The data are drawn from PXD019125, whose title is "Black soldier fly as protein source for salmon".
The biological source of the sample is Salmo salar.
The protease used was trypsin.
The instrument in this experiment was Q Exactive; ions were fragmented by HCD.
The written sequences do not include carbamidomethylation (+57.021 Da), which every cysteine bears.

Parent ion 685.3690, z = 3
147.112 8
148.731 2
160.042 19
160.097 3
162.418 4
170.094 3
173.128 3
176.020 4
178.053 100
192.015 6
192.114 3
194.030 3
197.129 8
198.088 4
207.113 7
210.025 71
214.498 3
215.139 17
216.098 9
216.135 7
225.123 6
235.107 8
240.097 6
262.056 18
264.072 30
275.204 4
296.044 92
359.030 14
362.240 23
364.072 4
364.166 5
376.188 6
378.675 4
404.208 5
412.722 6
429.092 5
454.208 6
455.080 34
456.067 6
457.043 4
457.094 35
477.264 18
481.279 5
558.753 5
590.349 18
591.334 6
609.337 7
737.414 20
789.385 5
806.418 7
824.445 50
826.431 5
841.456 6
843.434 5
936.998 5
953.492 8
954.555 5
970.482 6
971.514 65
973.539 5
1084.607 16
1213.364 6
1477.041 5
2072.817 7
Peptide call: ELKQQQSQIFSFLDSKK, 99%
Chemical formula: C92H148N24O29 | Theoretical neutral mass: 2053.0844 Da | Precursor mass error: +0.4 ppm | Share of listed intensity explained: 32% | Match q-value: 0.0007 | Source protein: SH3 domain-binding glutamic acid-rich-like protein 3 (SH3L3, B5X6G0) | Organism: Salmo salar | Stretches of unproven order: E1-Q8
Matched peaks: 971.51 (y_8), 824.45 (y_7), 362.24 (y_3), 737.41 (y_6), 590.35 (y_5), 477.26 (y_4), 215.14 (a_2), 1084.61 (y_9), 953.49 (y_8-H2O), 147.11 (y_1), 609.34 (b_5-H2O), 970.48 (b_8), 225.12 (b_2-H2O), 412.72 (y_7++), 404.21 (y_7-NH3++), 481.28 (b_4-H2O), 275.20 (y_2)